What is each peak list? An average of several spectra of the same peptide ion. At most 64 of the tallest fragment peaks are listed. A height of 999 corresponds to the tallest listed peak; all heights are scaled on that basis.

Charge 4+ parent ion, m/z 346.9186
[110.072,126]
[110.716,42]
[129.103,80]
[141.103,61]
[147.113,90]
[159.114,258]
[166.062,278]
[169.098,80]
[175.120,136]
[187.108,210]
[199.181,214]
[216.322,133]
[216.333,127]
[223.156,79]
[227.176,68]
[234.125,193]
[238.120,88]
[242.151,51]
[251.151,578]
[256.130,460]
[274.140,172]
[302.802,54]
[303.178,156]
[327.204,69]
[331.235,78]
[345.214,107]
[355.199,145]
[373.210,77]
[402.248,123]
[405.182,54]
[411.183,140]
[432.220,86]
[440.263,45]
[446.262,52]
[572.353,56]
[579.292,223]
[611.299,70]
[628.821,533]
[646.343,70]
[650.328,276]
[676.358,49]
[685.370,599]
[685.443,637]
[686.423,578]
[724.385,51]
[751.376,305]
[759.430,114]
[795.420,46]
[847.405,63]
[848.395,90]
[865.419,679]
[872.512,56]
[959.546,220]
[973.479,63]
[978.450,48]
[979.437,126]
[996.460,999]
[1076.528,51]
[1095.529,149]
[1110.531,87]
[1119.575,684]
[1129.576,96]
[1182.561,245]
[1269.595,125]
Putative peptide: VSSVM[Oxidation]NTAFEQR
How sure: high
Could also be: n/a
PTMs: oxidation on M5 | Elemental formula: C57H93N17O21S | Calculated mass: 1383.6453 Da | Matched intensity: 30%
Ions assigned:
865.419 → y7
256.130 → b3-18
751.376 → y6
650.328 → y5
159.114 → a2
579.292 → y4
187.108 → b2
274.140 → b3
303.178 → y2
355.199 → b4-18
175.120 → y1
345.214 → a4
848.395 → y7-17
432.220 → y3
169.098 → b2-18
373.210 → b4
847.405 → y7-18
405.182 → internal-FEQ

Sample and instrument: The sample was prepared from Escherichia coli. Fragmentation was done with HCD.